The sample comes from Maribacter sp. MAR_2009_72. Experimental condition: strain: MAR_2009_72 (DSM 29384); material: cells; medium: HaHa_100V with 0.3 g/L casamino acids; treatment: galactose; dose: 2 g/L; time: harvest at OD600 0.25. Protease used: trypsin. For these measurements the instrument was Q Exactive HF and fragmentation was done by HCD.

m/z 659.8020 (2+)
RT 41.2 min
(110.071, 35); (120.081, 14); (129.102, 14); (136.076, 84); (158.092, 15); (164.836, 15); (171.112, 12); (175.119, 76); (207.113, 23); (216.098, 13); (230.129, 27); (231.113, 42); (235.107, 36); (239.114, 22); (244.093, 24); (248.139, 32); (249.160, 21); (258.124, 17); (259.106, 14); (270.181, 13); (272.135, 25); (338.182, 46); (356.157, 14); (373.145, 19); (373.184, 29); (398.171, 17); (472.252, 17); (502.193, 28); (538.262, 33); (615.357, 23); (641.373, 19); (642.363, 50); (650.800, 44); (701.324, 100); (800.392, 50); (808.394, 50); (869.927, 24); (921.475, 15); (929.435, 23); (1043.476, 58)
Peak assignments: 175.119 -> y_1, 338.182 -> y_2, 538.262 -> y_4, 701.324 -> y_5, 800.392 -> y_6, 929.435 -> y_7, 1043.476 -> y_8, 158.092 -> y_1-NH3, 258.124 -> b_2-H2O, 259.106 -> b_2-NH3, 502.193 -> b_4-NH3, 248.139 -> a_2, 650.800 -> parent-H2O++, 207.113 -> internal-YA-CO, 216.098 -> internal-NE-CO, 235.107 -> internal-YA, 244.093 -> internal-NE, 120.081 -> imm F, 136.076 -> imm Y
Call: QFNEVYAEYR [0.90]
Chemical formula: C60H83N15O19
Calculated monoisotopic mass: 1317.5990 Da
Error: -7.2 ppm
Backbone bonds with an ion: 7 of 9
Measured neutral mass: 1317.589 Da
Order not fixed by the main ion series: Q1-F2, A7-E8